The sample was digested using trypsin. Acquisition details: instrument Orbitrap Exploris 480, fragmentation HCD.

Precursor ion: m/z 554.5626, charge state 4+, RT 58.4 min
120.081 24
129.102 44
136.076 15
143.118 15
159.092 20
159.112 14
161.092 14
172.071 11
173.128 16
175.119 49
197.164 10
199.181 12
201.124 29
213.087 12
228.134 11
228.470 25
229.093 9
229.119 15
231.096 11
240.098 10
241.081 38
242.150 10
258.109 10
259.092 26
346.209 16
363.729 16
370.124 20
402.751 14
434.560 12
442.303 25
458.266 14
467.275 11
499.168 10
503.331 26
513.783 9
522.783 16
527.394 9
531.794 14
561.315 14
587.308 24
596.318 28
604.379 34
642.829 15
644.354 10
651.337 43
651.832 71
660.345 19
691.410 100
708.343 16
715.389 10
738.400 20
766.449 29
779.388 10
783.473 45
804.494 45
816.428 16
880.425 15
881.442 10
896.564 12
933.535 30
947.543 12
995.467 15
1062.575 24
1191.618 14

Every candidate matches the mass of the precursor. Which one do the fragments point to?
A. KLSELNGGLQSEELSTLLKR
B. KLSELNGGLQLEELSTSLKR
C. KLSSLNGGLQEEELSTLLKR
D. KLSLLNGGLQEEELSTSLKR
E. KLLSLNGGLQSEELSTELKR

The answer is KLSLLNGGLQEEELSTSLKR, option D. Matching the b and y ions to the spectrum gives 2 for A, 12 for B, 1 for C, 18 for D and 8 for E.

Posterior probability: 99%
Assigned peaks:
172.07 int. NG
173.13 int. LS-CO
175.12 y1
201.12 int. LS
228.13 int. LN
229.09 int. NGG
231.10 int. EE-CO
240.10 int. QE-H2O
241.08 int. EE-H2O
242.15 int. LQ
258.11 int. QE
259.09 int. EE
346.21 y6^2
363.73 b7^2
402.75 y7^2
442.30 b4
458.27 y8-H2O^2
467.28 y8^2
503.33 y4
522.78 y9-H2O^2
531.79 y9^2
587.31 y10-H2O^2
596.32 y10^2
604.38 y5
651.34 y11-H2O^2
651.83 y11-NH3^2
660.35 y11^2
691.41 y6
766.45 b8-NH3
783.47 b8
804.49 y7
896.56 b9
933.54 y8
1062.58 y9
1191.62 y10